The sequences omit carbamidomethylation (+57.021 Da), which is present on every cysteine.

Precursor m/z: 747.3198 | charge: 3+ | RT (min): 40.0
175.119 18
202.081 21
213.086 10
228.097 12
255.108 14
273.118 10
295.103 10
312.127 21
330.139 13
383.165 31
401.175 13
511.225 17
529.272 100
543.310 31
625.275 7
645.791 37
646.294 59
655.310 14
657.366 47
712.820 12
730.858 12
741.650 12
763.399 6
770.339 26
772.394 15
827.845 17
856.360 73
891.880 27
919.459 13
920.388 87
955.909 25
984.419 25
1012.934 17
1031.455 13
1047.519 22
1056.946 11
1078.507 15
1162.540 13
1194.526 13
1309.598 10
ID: GASGGAGAGDDDFDQFDKPGAER (99%)
Mods: none
Elemental formula: C92H134N28O38
Precursor error: -1.7 ppm
Matched intensity: 67%
Taxon: Homo sapiens
Residues the ladder does not order: G1-S3, A8-G9, P19-E22
Fragment matches:
mz,ion
175.119,y1
202.081,SGG internal
255.108,b4-H2O
273.118,b4
312.127,b5-H2O
330.139,b5
383.165,b6-H2O
401.175,b6
511.225,b8-H2O
529.272,y5
655.310,y11²⁺
657.366,y6
712.820,y12²⁺
741.650,p-NH3³⁺
770.339,y13²⁺
772.394,y7
827.845,y14²⁺
891.880,y16²⁺
919.459,y8
920.388,y17²⁺
955.909,y18²⁺
984.419,y19²⁺
1012.934,y20²⁺
1047.519,y9
1162.540,y10
1309.598,y11

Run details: Species sampled: Homo sapiens. Conditions of this sample: strain: K562; treatment: none (nuclear proteome); extract: nuclear extract, FASP digest; method: label-free, SAX fractionation; fraction: SAX pH 3. Which fragmentation method? HCD.